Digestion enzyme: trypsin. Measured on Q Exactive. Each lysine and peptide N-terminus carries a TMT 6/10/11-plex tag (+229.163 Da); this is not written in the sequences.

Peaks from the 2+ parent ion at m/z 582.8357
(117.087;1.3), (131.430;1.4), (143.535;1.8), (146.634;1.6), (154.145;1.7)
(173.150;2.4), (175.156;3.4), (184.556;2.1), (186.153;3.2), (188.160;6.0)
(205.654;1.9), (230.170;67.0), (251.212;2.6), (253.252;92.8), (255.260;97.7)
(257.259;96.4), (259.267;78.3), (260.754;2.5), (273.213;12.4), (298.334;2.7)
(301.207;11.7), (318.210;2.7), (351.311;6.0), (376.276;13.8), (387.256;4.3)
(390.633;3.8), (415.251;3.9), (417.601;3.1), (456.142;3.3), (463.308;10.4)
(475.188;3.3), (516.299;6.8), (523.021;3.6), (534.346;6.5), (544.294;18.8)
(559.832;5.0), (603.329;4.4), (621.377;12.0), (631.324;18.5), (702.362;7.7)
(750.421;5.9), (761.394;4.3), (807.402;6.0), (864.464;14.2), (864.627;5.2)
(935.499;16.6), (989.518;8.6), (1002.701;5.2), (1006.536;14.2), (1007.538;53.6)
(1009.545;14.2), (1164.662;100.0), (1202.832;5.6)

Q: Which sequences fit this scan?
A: ANESASK
Reliability: firm, 99%
Not ruled out: nothing close

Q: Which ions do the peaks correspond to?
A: intact tag = 230.17; a1 = 273.21; b1 = 301.21; y1 = 376.28; a2 = 387.26; b2 = 415.25; y2 = 463.31; a3 = 516.30; y3 = 534.35; b3 = 544.29; a4 = 603.33; y4 = 621.38; b4 = 631.32; b5 = 702.36; y5 = 750.42; y6 = 864.46; parent = 1164.66

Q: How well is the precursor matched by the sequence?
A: Compared with the calculated m/z (582.8349), the error amounts to +1.4 ppm.

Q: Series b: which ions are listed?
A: b1, b2, b3, b4 and b5.

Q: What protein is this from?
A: C2H2-type domain-containing protein (KIW84_057156, A0A9D4X544, Pisum sativum), residues 227 to 233.

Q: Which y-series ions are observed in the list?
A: y1, y2, y3, y4, y5 and y6.